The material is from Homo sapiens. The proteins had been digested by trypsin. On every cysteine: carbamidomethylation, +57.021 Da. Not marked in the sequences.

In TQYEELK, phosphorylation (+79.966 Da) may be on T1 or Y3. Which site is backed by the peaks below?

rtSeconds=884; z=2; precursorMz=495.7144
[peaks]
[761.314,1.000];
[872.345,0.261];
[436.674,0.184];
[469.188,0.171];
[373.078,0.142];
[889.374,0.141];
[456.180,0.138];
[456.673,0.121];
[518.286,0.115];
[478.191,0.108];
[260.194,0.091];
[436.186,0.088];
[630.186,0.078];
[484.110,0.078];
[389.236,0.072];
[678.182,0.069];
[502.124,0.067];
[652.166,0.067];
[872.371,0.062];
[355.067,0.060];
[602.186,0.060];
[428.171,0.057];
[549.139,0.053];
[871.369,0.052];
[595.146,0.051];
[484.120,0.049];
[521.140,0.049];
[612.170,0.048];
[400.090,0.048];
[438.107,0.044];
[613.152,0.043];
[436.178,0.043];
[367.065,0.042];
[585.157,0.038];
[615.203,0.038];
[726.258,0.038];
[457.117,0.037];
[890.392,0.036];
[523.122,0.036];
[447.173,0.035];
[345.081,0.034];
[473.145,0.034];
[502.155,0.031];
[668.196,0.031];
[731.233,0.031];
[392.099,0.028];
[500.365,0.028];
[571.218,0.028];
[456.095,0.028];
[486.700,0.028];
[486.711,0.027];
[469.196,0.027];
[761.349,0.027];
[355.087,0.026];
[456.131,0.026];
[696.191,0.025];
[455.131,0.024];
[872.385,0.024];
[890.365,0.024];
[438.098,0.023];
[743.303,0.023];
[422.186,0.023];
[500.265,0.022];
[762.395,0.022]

Modified at Y3: TQY[+79.9663]EELK. The observation of y5 at 761.314 and y6 at 889.374 is consistent with Y3 and inconsistent with T1.

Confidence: almost certain, 99%
Assignments: 260.194: y2, 373.078: int Y[+79.9663]E, 389.236: y3, 436.186: y6-H2O²⁺, 436.674: y6-NH3²⁺, 455.131: b3-H2O, 473.145: b3, 484.110: int Y[+79.9663]EE-H2O, 486.711: p-H2O²⁺, 500.265: y4-H2O, 502.124: int Y[+79.9663]EE, 518.286: y4, 585.157: b4-NH3, 602.186: b4, 630.186: int QY[+79.9663]EE, 731.233: b5, 743.303: y5-H2O, 761.314: y5, 871.369: y6-H2O, 872.345: y6-NH3, 889.374: y6